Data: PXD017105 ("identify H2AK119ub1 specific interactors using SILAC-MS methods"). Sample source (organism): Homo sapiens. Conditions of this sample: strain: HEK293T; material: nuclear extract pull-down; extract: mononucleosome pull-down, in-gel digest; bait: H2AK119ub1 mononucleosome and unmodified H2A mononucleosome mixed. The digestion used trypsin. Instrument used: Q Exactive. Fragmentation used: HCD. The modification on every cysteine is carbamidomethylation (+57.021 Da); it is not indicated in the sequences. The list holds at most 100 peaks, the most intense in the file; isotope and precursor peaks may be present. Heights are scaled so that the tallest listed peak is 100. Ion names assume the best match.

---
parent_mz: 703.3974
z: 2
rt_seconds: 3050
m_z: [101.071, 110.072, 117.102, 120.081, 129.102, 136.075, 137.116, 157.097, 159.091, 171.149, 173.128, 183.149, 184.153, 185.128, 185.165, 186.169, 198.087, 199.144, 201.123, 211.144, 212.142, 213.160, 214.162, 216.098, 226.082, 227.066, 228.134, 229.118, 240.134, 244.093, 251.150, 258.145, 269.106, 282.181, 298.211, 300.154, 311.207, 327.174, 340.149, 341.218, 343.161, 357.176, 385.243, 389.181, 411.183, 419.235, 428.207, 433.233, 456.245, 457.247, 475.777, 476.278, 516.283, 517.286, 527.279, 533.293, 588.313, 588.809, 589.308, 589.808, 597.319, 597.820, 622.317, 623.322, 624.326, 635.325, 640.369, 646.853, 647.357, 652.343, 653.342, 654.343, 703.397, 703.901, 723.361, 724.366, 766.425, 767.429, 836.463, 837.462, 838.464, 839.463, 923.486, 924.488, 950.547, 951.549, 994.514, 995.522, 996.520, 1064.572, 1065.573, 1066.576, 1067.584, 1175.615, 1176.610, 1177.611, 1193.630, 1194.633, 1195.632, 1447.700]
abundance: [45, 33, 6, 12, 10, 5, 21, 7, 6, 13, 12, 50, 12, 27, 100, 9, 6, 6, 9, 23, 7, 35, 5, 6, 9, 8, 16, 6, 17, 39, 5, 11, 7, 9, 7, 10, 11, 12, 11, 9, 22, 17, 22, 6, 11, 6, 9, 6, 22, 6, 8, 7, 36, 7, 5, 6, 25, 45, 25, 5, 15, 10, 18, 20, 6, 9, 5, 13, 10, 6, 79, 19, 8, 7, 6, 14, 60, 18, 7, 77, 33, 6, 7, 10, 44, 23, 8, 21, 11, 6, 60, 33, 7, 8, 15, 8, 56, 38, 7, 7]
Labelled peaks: 185.128 y1, 298.211 y2, 385.243 y3, 516.283 y4, 653.342 y5, 766.425 y6, 837.462 y7, 419.235 y7^2, 950.547 y8, 475.777 y8^2, 1065.573 y9, 533.293 y9^2, 1193.630 y10, 597.319 y10^2, 646.853 y11^2, 213.160 b2, 341.218 b3, 456.245 b4, 640.369 b6, 1175.615 y10-H2O, 1176.610 y10-NH3, 588.313 y10-H2O^2, 588.809 y10-NH3^2, 185.165 a2, 703.397 parent^2, 173.128 SL-CO internal, 201.123 SL internal, 216.098 QD-CO internal, 228.134 VQ internal, 229.118 DL internal, 244.093 QD internal, 251.150 LH internal, 269.106 HM internal, 300.154 DLA internal, 343.161 VQD internal, 357.176 QDL internal, 101.071 imm Q, 110.072 imm H, 186.169 a2+i, 214.162 b2+i, 457.247 b4+i, 476.278 y8^2+i, 517.286 y4+i, 589.308 y10-NH3^2+i, 589.808 y10-NH3^2+2i, 597.820 y10^2+i, 647.357 y11^2+i, 654.343 y5+i, 703.901 parent^2+i, 767.429 y6+i, 838.464 y7+i, 839.463 y7+2i, 951.549 y8+i, 1066.576 y9+i, 1067.584 y9+2i, 1177.611 y10-NH3+i, 1194.633 y10+i, 1195.632 y10+2i
Assignment: IVQDLALHMSLR[Label:13C(6)15N(4)] - very high, 99%
PTMs: a heavy SILAC label on R12
Precursor mass error: +1.1 ppm
Bonds covered: 11 of 11
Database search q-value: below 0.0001
Precursor neutral mass: 1404.780 Da
Stretches of unproven order: none